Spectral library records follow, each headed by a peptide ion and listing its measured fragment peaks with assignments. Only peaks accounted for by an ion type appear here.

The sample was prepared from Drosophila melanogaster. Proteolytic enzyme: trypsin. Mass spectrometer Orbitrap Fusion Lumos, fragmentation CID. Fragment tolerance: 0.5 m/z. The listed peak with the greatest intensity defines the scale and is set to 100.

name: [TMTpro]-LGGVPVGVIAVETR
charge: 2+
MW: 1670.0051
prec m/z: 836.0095
m/z=418.36, I=19 "b1+"
m/z=532.41, I=15 "b3+"
m/z=603.45, I=17 "a4+"
m/z=631.48, I=59 "b4+"
m/z=688.39, I=7 "y6+"
m/z=826.95, I=100 "prec-H2O++"
m/z=844.55, I=8 "y8+"
m/z=983.71, I=12 "b8+"
m/z=1040.69, I=97 "y10+"
m/z=1041.77, I=7 "y10+ 13C"
m/z=1096.81, I=7 "b9+"
m/z=1196.81, I=9 "y12+"
m/z=1253.80, I=58 "y13+"
m/z=1254.68, I=7 "y13+ 13C"
m/z=1395.96, I=16 "b12+"
Confidence: near certain, 99%

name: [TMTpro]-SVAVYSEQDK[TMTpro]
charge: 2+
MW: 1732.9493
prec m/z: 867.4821
m/z=392.27, I=27 "b1+"
m/z=451.34, I=65 "y1+"
m/z=463.27, I=21 "a2+"
m/z=473.37, I=13 "b2-H2O+"
m/z=491.25, I=20 "b2+"
m/z=537.23, I=18 "y6++"
m/z=562.38, I=59 "b3+"
m/z=566.37, I=17 "y2+"
m/z=661.46, I=86 "b4+"
m/z=677.32, I=13 "y3-NH3+"
m/z=694.39, I=17 "y3+"
m/z=796.51, I=14 "a5+"
m/z=823.46, I=22 "y4+"
m/z=824.42, I=57 "b5+"
m/z=858.64, I=65 "prec-H2O++"
m/z=910.56, I=39 "y5+"
m/z=1040.59, I=23 "b7+"
m/z=1073.58, I=98 "y6+"
m/z=1074.64, I=18 "y6+ 13C"
m/z=1168.65, I=16 "b8+"
m/z=1172.59, I=37 "y7+"
m/z=1243.72, I=64 "y8+"
m/z=1244.66, I=12 "y8+ 13C"
m/z=1283.66, I=100 "b9+"
m/z=1284.62, I=15 "b9+ 13C"
m/z=1342.73, I=37 "y9+"
Confidence: near certain, 99%

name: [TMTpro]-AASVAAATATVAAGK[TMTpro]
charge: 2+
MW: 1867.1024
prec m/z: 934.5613
m/z=376.27, I=27 "b1+"
m/z=447.40, I=31 "b2+"
m/z=451.42, I=46 "y1+"
m/z=508.43, I=70 "y2+"
m/z=509.40, I=22 "y2+ 13C"
m/z=534.28, I=35 "b3+"
m/z=579.39, I=59 "y3+"
m/z=580.38, I=27 "y3+ 13C"
m/z=615.44, I=24 "b4-H2O+"
m/z=633.44, I=27 "b4+"
m/z=650.49, I=100 "y4+"
m/z=651.44, I=47 "y4+ 13C"
m/z=704.43, I=64 "b5+"
m/z=705.39, I=36 "b5+ 13C"
m/z=749.56, I=43 "y5+"
m/z=750.48, I=19 "y5+ 13C"
m/z=775.43, I=78 "b6+"
m/z=776.52, I=50 "b6+ 13C"
m/z=846.56, I=57 "b7+"
m/z=850.52, I=49 "y6+"
m/z=947.58, I=23 "b8+"
m/z=1000.67, I=30 "b9-H2O+"
m/z=1022.67, I=54 "y8+"
m/z=1093.72, I=29 "y9+"
m/z=1119.64, I=27 "b10+"
m/z=1164.76, I=36 "y10+"
m/z=1200.73, I=39 "b11-H2O+"
m/z=1235.79, I=31 "y11+"
m/z=1289.74, I=32 "b12+"
m/z=1360.81, I=24 "b13+"
Confidence: near certain, 99%